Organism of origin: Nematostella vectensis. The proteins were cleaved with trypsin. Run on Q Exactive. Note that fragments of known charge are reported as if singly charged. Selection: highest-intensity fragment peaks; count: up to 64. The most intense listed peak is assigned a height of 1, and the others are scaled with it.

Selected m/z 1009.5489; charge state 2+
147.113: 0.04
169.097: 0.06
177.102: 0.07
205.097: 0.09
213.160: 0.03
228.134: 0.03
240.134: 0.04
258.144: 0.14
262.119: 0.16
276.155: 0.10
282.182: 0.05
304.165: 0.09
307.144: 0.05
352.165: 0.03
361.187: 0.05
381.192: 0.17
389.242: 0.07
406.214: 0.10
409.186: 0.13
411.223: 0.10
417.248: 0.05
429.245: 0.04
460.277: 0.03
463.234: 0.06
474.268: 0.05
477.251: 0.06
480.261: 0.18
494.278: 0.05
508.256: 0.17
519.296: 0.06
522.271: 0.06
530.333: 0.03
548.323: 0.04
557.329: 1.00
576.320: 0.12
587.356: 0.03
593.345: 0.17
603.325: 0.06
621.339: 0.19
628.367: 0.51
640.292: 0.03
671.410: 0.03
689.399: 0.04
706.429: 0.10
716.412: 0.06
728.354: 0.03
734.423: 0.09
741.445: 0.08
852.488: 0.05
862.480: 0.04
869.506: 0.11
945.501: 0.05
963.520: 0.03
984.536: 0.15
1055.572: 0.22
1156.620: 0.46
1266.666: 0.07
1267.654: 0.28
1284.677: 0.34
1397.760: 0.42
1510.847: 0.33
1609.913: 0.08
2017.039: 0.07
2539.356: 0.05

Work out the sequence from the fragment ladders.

Given a precursor m/z of 1009.5489 and a charge of 2+, the neutral mass equals 2017.083 Da.

In the y series, reading runs from the C-terminus and begins at water plus a proton (19.018):
y1 147.113: +128.095 = K
y2 276.155: +129.042 = E
y3 389.242: +113.087 = L/I
y4 460.277: +71.035 = A
y5 557.329: +97.052 = P
y6 628.367: +71.038 = A
y7 741.445: +113.078 = L/I
y8 869.506: +128.061 = Q
y9 984.536: +115.030 = D
y10 1055.572: +71.036 = A
y11 1156.620: +101.048 = T
y12 1284.677: +128.057 = Q
y13 1397.760: +113.083 = L/I
y14 1510.847: +113.087 = L/I
y15 1609.913: +99.066 = V
The gap from the last y ion to the whole peptide (MH+) is 408.18, which corresponds to residues not identified by this step

For the b series, read from the N-terminus and start from a proton (1.007):
b2 205.097: +204.090 = a gap consistent with F + G
b3 262.119: +57.022 = G
b4 409.186: +147.067 = F
b5 508.256: +99.070 = V
b6 621.339: +113.083 = L/I
b7 734.423: +113.084 = L/I
b8 862.480: +128.057 = Q
b9 963.520: +101.040 = T

Putting the steps together: <204.090>GFVLLQTADQLAPALEK. This is not a full sequence. Read L as L or I.

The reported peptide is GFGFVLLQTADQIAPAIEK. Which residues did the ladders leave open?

The gap of 204.090 is GF, calculated 204.090.
The peptide's calculated mass is 2017.088 Da.

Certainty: 0.99
Explained peaks: 147.113 y_1, 169.097 int(AP), 177.102 a_2, 205.097 b_2, 213.160 int(VL), 240.134 int(APA), 258.144 y_2-H2O, 262.119 b_3, 276.155 y_2, 282.182 int(IAP), 304.165 int(GFV), 352.165 int(FGF), 381.192 a_4, 389.242 y_3, 409.186 b_4, 411.223 int(PAIE), 417.248 int(GFVL), 460.277 y_4, 480.261 a_5, 508.256 b_5, 557.329 y_5, 593.345 a_6, 603.325 b_6-H2O, 621.339 b_6, 628.367 y_6, 706.429 a_7, 716.412 b_7-H2O, 734.423 b_7, 741.445 y_7, 852.488 y_8-NH3, 862.480 b_8, 869.506 y_8, 963.520 b_9, 984.536 y_9, 1055.572 y_10, 1156.620 y_11, 1266.666 y_12-H2O, 1267.654 y_12-NH3, 1284.677 y_12, 1397.760 y_13, 1510.847 y_14, 1609.913 y_15